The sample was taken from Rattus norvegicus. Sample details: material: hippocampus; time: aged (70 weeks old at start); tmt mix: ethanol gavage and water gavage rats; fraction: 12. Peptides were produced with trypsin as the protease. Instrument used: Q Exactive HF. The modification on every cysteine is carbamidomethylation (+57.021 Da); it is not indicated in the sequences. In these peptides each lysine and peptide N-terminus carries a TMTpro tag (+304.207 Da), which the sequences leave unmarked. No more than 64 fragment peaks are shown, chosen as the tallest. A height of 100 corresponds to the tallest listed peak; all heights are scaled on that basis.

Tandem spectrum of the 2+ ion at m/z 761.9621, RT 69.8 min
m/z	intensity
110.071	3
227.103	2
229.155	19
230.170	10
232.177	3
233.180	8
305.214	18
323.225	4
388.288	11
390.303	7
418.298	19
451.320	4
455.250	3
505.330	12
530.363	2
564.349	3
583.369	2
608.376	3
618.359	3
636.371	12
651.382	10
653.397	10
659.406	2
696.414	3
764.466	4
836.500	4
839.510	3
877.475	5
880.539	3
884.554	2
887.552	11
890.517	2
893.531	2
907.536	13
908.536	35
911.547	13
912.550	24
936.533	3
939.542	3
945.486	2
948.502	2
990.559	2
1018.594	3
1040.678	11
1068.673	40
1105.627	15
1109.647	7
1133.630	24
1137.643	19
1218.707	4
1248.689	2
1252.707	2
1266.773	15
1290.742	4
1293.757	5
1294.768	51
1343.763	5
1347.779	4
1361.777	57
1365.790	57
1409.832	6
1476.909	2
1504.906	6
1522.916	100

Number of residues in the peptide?
It contains 8 residues.

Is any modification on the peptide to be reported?
None.

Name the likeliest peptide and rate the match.
LSMKPEPL
ID confidence: 0.99
Alternatives: none in contention

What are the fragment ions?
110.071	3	?
227.103	2	?
229.155	19	y2
230.170	10	?
232.177	3	?
233.180	8	?
305.214	18	intact tag
323.225	4	?
388.288	11	?
390.303	7	a1
418.298	19	b1
451.320	4	?
455.250	3	y4
505.330	12	b2
530.363	2	?
564.349	3	?
583.369	2	b5^2
608.376	3	a3
618.359	3	b3-18
636.371	12	b3
651.382	10	SMK internal
653.397	10	?
659.406	2	KPE internal
696.414	3	b7^2
764.466	4	?
836.500	4	?
839.510	3	?
877.475	5	?
880.539	3	?
884.554	2	?
887.552	11	y5
890.517	2	?
893.531	2	?
907.536	13	?
908.536	35	?
911.547	13	?
912.550	24	?
936.533	3	?
939.542	3	?
945.486	2	?
948.502	2	?
990.559	2	?
1018.594	3	y6
1040.678	11	a4
1068.673	40	b4
1105.627	15	y7
1109.647	7	?
1133.630	24	?
1137.643	19	?
1218.707	4	?
1248.689	2	?
1252.707	2	?
1266.773	15	a6
1290.742	4	?
1293.757	5	?
1294.768	51	b6
1343.763	5	?
1347.779	4	?
1361.777	57	?
1365.790	57	?
1409.832	6	?
1476.909	2	?
1504.906	6	?
1522.916	100	parent

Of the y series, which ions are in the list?
y2, y4, y5, y6 and y7.